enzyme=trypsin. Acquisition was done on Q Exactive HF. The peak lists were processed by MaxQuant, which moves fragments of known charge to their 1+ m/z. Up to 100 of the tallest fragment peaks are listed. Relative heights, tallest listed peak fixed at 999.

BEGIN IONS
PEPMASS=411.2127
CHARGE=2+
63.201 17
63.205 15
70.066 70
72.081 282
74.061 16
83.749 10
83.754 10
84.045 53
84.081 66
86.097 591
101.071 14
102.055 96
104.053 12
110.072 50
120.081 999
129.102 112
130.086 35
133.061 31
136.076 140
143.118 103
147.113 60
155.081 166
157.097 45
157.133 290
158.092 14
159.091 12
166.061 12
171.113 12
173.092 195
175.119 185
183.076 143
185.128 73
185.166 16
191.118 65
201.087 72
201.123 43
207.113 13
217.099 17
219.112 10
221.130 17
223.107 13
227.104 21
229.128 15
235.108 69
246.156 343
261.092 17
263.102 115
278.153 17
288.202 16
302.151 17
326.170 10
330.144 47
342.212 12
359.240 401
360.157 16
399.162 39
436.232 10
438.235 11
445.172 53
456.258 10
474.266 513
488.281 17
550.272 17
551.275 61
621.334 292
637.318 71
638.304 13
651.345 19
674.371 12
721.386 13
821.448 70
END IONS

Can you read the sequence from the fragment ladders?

The precursor appears at m/z 411.2127 with charge 2+; its neutral mass is 820.411 Da.

y-ion ladder, read starting at the C-terminus, from H2O plus a proton (19.018):
y1 175.119: +156.101 = R
y2 246.156: +71.037 = A
y3 359.240: +113.084 = L/I
y4 474.266: +115.026 = D
y5 621.334: +147.068 = F
Taking the last y ion from MH+ leaves 200.08 = a gap that may be A + E (this step gives no order)

These steps get as far as (200.08 Da)FDLAR, leaving the gaps open. Read L as L or I.

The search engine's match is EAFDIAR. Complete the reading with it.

- EA: calculated 200.080, observed 200.08
Its calculated mass is 820.408 Da, and the precursor gives 820.411.

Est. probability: 98%
Fragment annotation: y1 = 175.119 | y2 = 246.156 | y3 = 359.240 | y4 = 474.266 | y5 = 621.334 | b2 = 201.087 | y1-NH3 = 158.092 | y2-NH3 = 229.128 | y3-NH3 = 342.212 | y4-H2O = 456.258 | b2-H2O = 183.076 | b3-H2O = 330.144 | b4-H2O = 445.172 | a1 = 102.055 | a2 = 173.092 | internal-IA-CO = 157.133 | internal-IA = 185.128 | internal-AF-CO = 191.118 | internal-AF = 219.112 | internal-FD-CO = 235.108 | internal-FD = 263.102 | immonium E-H2O = 84.045 | immonium L/I = 86.097 | immonium F = 120.081